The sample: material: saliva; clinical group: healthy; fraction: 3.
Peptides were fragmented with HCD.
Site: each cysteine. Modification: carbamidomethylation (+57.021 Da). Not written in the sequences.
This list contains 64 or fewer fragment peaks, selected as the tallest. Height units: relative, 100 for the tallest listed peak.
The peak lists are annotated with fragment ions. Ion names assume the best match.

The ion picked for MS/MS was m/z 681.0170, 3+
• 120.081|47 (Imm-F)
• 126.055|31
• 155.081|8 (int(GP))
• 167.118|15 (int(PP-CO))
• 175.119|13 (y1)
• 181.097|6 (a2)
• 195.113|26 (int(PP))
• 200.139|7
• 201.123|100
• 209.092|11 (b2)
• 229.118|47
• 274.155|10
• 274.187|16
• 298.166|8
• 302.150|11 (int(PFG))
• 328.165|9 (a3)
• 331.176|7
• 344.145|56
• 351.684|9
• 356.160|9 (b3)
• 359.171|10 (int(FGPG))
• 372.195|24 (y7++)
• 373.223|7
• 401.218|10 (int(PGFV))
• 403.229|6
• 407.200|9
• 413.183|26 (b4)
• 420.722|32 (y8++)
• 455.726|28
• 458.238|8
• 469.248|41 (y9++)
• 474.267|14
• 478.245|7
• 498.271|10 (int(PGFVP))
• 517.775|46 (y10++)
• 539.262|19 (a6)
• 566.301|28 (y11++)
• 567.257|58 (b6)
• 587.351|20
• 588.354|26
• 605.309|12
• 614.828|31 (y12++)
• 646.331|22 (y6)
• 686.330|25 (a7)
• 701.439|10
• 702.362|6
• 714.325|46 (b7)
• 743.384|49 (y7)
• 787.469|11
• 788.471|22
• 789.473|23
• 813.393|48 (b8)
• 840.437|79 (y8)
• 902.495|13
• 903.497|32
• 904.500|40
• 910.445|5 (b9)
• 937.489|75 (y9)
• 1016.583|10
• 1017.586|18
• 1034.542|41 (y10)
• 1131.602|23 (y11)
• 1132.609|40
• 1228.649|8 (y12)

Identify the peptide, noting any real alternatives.
* [-17.0265]-QPFGPGFVPPPPPPPYGPGR (99%)

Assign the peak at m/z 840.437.
m/z 840.437 is y8: the last 8 residues (PPPYGPGR), charge 1+.